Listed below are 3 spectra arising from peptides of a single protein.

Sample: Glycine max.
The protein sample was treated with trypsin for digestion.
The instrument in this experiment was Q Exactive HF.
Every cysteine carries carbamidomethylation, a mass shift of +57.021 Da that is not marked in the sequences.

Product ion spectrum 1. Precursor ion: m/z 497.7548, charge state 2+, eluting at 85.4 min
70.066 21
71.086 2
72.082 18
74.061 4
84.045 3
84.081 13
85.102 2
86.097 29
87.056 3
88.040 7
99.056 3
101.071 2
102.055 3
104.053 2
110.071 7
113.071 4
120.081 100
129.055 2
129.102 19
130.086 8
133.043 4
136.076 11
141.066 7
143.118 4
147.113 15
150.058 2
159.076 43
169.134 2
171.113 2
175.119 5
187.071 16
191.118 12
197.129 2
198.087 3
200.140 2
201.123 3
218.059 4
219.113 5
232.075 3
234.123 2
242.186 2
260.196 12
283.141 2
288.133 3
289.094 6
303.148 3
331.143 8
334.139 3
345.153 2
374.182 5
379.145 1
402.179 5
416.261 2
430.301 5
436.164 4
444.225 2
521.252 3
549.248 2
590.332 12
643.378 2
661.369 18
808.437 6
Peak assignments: y1 = 147.113, y2 = 260.196, y4 = 430.301, y5 = 590.332, y6 = 661.369, y7 = 808.437, b2 = 187.071, b3 = 334.139, y1-H2O = 129.102, y1-NH3 = 130.086, y2-H2O = 242.186, a1 = 88.040, a2 = 159.076, internal GI-CO = 143.118, internal GI = 171.113, internal AF-CO = 191.118, internal CG = 218.059, internal AF = 219.113, internal AC = 232.075, internal ACG = 289.094, internal CGI = 331.143, internal FAC = 379.145, internal ACGI = 402.179, internal FACG = 436.164, internal CGIL = 444.225, immonium K-NH3 = 84.081, immonium L/I = 86.097, immonium F = 120.081, immonium C(cam) = 133.043
Sequences that fit:
* DAFACGILK (99%)

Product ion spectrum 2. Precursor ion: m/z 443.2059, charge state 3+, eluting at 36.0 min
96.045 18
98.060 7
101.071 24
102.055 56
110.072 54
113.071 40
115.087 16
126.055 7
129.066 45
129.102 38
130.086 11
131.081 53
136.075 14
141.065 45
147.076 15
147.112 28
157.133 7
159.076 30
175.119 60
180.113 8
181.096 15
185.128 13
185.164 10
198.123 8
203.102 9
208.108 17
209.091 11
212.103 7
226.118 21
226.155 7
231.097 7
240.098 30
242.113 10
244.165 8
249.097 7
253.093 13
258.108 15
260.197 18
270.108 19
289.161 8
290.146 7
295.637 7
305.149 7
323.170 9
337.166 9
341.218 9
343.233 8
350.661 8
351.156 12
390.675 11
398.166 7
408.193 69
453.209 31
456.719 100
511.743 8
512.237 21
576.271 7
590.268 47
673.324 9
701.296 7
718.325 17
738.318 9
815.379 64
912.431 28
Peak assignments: y1 = 175.119, y2 = 290.146, y3 = 453.209, y4 = 590.268, y4++ = 295.637, y5 = 718.325, y6 = 815.379, y6++ = 408.193, y7 = 912.431, y7++ = 456.719, b2 = 159.076, y5-NH3 = 701.296, y5-H2O++ = 350.661, y5-NH3++ = 351.156, y8-H2O++ = 511.743, y8-NH3++ = 512.237, b2-H2O = 141.065, b3-H2O = 270.108, b4-H2O = 398.166, a2 = 131.081, internal QP-CO = 198.123, internal TE-CO = 203.102, internal QP = 226.118, internal TE = 231.097, internal EQ-H2O = 240.098, internal EQ = 258.108, internal QPP = 323.170, internal PPQHYD = 738.318, immonium Q = 101.071, immonium E = 102.055, immonium H = 110.072, immonium Y = 136.075
Sequences that fit:
* GTEQPPQHYDR (99%)

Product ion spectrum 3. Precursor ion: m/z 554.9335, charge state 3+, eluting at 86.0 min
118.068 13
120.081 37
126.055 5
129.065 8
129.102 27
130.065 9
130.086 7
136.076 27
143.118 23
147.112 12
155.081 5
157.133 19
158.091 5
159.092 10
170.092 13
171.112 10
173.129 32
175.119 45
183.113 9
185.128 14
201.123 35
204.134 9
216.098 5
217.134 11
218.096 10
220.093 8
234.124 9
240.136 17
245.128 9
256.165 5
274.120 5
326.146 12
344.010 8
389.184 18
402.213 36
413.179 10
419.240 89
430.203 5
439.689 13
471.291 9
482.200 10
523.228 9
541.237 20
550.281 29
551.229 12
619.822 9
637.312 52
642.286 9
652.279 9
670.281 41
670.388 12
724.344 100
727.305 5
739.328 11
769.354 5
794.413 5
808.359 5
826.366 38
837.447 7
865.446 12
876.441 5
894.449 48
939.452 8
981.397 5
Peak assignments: y1 = 175.119, y3 = 419.240, y4 = 550.281, y5 = 637.312, y6 = 724.344, y8 = 894.449, b3 = 326.146, b4 = 413.179, b5 = 541.237, b6 = 670.281, b7 = 769.354, b8 = 826.366, b9 = 939.452, y1-NH3 = 158.091, y3-NH3 = 402.213, y8-H2O = 876.441, b5-H2O = 523.228, b8-H2O = 808.359, a6 = 642.286, internal GL-CO = 143.118, internal GL = 171.112, internal LS-CO = 173.129, internal LS-H2O = 183.113, internal LS = 201.123, internal SQ = 216.098, internal PF-CO = 217.134, internal PF = 245.128, internal HSQE = 482.200, immonium F = 120.081
Sequences that fit:
* STHSQEVGLSSMPFR (99%)

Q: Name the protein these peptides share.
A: L-ascorbate oxidase (LOC102666289, I1M7A4).

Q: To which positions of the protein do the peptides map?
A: STHSQEVGLSSMPFR (177-191), GTEQPPQHYDR (365-375), DAFACGILK (565-573).

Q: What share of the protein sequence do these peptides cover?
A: The coverage comes to 35 of 581 residues, or 6%.